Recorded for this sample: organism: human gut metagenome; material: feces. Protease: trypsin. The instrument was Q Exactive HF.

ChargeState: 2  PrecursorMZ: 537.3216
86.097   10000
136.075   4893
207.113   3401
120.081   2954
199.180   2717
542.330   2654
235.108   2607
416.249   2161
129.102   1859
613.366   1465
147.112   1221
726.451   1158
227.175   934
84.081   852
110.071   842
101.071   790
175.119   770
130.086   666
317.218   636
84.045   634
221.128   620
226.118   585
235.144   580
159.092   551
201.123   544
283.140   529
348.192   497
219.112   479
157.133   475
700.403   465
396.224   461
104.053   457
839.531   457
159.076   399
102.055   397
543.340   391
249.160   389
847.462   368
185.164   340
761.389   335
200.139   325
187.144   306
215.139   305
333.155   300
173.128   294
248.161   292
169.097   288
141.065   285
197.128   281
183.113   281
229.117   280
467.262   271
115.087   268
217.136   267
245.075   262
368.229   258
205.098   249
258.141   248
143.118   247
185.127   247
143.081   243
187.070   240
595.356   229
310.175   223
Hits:
- AYILAPQGLK, probability 99%
Modified residues: none; Monoisotopic mass: 1072.6281 Da; Share of listed intensity explained: 68%; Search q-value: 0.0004; Neutral mass: 1072.629 Da
Ions assigned:
147.112: y1
317.218: y3
542.330: y5
613.366: y6
726.451: y7
839.531: y8
235.108: b2
348.192: b3
129.102: y1-H2O
130.086: y1-NH3
207.113: a2
157.133: int(LA-CO)
169.097: int(AP)
185.127: int(LA)
199.180: int(IL-CO)
226.118: int(PQ)
227.175: int(IL)
283.140: int(PQG)
396.224: int(PQGL)
84.045: Q-NH3 immonium
84.081: K-NH3 immonium
86.097: L/I immonium
101.071: Q immonium
136.075: Y immonium